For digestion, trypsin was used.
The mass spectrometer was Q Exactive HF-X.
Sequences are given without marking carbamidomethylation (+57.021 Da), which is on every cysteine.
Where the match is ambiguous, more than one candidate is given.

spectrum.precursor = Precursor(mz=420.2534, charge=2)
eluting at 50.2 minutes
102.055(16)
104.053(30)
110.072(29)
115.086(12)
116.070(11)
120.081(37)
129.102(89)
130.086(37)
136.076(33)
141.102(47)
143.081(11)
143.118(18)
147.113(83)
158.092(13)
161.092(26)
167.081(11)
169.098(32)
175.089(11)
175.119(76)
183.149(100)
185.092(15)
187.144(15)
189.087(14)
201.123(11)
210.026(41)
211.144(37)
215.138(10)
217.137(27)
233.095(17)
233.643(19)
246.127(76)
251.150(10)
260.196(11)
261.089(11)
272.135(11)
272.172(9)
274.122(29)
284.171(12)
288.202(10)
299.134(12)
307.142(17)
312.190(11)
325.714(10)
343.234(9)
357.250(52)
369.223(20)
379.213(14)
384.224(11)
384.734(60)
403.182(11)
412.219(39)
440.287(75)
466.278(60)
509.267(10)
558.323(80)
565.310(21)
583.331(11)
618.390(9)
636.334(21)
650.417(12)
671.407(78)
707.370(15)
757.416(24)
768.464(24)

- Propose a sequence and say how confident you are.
  #1 APISNPIK | very strong

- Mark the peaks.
  y1-H2O	129.102
y1-NH3	130.086
a2	141.102
y1	147.113
b2	169.098
y2	260.196
int SNP	299.134
y3	357.250
y7²⁺	384.734
int PISN	412.219
y5	558.323
y6	671.407
y7	768.464

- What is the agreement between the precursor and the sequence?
  Theoretical m/z = 420.2529, thus error = +1.2 ppm.